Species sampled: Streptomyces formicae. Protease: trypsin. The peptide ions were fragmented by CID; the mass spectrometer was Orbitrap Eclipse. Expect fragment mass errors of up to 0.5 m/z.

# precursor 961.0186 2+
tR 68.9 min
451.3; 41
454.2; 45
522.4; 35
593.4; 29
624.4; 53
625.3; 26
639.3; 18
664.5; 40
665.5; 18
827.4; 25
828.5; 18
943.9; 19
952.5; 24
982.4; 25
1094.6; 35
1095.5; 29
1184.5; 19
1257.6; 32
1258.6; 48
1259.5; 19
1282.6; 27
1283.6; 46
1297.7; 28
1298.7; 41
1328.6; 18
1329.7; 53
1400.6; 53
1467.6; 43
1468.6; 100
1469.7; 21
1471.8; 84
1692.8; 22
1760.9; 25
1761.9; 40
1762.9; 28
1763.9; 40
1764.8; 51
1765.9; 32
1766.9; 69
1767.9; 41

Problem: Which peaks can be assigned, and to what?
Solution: 624.4: b3, 451.3: y1, 664.5: y4, 1094.6: b7, 522.4: y2, 1257.6: b8, 593.4: y3, 1095.5: b7 isotope, 1297.7: y9, 625.3: b3 isotope, 827.4: y5, 665.5: y4 isotope, 1328.6: b9

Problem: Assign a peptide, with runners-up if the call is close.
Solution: (+304.21)-GFDNNELYAAAK(+304.21) - 0.99

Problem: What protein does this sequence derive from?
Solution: Pyridoxal 5'-phosphate synthase subunit PdxS (pdxS, A0A291Q494), residues 186 to 197.